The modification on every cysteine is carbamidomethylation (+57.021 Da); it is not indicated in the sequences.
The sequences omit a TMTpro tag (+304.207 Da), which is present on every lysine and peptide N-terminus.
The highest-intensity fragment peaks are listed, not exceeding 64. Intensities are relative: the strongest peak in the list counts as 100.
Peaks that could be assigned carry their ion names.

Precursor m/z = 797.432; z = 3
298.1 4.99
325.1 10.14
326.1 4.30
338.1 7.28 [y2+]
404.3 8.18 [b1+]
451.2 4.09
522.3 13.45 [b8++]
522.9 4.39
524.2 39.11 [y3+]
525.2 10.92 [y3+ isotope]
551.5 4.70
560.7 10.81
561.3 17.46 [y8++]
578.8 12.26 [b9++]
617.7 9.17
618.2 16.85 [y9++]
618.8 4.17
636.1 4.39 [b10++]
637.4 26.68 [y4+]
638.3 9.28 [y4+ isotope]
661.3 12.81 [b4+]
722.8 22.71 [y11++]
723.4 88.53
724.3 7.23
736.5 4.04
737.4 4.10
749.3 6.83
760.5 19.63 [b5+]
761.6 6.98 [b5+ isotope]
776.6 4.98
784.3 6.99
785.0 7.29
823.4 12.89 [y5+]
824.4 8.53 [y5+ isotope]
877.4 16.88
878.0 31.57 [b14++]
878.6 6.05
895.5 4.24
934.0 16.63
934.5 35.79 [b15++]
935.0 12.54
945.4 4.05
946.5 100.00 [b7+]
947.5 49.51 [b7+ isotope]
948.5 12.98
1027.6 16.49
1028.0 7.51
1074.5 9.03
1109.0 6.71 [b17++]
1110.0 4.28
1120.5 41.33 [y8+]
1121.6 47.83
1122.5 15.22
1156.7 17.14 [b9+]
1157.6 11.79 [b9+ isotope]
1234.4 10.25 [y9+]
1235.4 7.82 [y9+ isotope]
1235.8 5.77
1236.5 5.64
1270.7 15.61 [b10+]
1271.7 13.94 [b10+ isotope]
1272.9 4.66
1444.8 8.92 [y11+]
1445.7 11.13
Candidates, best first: {"VLGSVGEPINPEAWIWYR": "99%"}
PTMs: only the fixed ones | Calculated monoisotopic mass: 2389.2755 Da | Explained intensity: 61% | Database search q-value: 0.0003 | Source protein: Acetyl-coenzyme A synthetase (acsA, A0A291QD06) | Residues: 383-400 | Taxon: Streptomyces formicae | Residues whose order the peaks leave open: L2-S4, G6-E7, P11-A13

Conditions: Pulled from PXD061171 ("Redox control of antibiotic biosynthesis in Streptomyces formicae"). The sample was prepared from Streptomyces formicae. Conditions of this sample: material: whole-cell biomass; medium: SFM agar; time: 5 days growth. Protease used: trypsin. Spectra were recorded on Orbitrap Eclipse using CID fragmentation. Fragment tolerance: 0.5 m/z.